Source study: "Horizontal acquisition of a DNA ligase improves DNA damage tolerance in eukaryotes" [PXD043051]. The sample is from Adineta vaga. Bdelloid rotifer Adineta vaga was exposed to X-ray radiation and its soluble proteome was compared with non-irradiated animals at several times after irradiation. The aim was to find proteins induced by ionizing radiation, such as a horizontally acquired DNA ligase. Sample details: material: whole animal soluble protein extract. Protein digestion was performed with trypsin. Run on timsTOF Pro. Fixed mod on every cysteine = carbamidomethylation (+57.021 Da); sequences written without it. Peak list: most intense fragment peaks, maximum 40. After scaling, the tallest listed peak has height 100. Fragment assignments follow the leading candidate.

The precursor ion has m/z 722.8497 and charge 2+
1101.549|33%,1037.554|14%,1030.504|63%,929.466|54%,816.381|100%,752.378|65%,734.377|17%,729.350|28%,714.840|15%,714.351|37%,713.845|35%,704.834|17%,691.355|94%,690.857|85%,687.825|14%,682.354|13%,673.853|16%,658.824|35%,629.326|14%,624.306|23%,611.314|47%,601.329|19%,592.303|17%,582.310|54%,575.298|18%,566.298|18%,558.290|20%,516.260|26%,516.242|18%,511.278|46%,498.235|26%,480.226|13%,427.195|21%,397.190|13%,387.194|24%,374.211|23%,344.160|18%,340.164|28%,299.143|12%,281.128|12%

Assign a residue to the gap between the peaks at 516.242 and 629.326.
The two peaks differ by 113.084; this matches leucine or isoleucine (L/I), residue mass 113.084.

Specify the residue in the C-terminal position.
That is arginine (R).

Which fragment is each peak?
344.16 (b(5)) | 374.21 (y(4)) | 397.19 (b(6)-H2O) | 498.24 (b(7)-H2O) | 511.28 (y(5)) | 516.24 (b(7)) | 582.31 (y(6)) | 601.33 (a(8)) | 611.31 (b(8)-H2O) | 629.33 (b(8)) | 658.82 (y(14)(2+)) | 690.86 (prec-CH4SO(2+)) | 691.36 (prec-CH4SO(2+) isotope) | 713.85 (prec-H2O(2+)) | 714.35 (prec-NH3(2+)) | 729.35 (y(7)) | 752.38 (y(8)-CH4SO) | 816.38 (y(8)) | 929.47 (y(9)) | 1030.50 (y(10)) | 1037.55 (y(11)-CH4SO) | 1101.55 (y(11))

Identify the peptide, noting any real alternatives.
AGAGSATLSM(+15.99)AHAGAR
ID confidence: 0.99

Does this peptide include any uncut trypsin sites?
No missed sites.

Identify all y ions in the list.
y4, y5, y6, y7, y8, y9, y10, y11 and y14.

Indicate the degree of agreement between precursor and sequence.
Calculation gives m/z 722.8517, hence an error of -2.8 ppm.